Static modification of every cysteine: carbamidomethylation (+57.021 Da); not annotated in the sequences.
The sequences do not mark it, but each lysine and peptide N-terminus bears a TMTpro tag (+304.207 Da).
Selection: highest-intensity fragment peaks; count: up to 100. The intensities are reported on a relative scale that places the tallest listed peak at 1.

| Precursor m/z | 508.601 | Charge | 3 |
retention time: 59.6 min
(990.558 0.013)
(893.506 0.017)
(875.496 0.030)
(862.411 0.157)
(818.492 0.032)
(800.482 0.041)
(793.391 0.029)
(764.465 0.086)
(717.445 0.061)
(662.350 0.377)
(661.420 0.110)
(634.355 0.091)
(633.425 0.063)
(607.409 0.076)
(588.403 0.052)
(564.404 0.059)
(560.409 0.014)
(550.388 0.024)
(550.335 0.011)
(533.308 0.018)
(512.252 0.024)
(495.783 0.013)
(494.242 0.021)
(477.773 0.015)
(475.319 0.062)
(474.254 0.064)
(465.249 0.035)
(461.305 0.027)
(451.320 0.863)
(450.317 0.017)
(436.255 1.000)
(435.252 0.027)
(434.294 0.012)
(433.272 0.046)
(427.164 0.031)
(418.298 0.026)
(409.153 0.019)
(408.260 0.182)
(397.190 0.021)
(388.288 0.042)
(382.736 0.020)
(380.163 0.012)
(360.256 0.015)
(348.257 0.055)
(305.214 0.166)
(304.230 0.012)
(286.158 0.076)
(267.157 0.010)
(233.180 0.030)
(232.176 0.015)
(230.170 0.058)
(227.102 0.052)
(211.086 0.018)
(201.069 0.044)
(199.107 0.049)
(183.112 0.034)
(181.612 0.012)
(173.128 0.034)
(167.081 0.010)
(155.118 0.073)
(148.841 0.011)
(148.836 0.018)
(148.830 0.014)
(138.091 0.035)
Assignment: MPEMS(+79.97)IK
P(correct): 0.99
PTMs: phosphorylation on S5
Formula: C51[13C]14H113N10[15N]4O20PS2
Theoretical neutral mass: 1522.7786 Da
Bonds covered: 6 of 6
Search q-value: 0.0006
Order not shown by the fragments: none
Peak annotations:
ion	m/z
PE-28 internal	199.107
PE internal	227.102
cleaved tag	305.214
y4-98^2	382.736
a1	408.260
y1-17	434.294
b1	436.255
y1	451.320
y6-98^2	495.783
b2	533.308
y2	564.404
y3-98	633.425
a3	634.355
b3	662.350
y4-98	764.465
b4	793.391
b5-98	862.411
y5-98	893.506
y6-98	990.558

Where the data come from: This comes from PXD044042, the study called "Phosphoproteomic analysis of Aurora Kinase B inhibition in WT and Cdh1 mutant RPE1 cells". Sample species: Homo sapiens. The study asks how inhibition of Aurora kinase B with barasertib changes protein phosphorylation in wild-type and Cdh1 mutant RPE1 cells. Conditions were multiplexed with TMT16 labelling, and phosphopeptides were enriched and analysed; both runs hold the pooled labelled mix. Proteins were digested with trypsin. Instrument: Orbitrap Eclipse; fragmentation: HCD.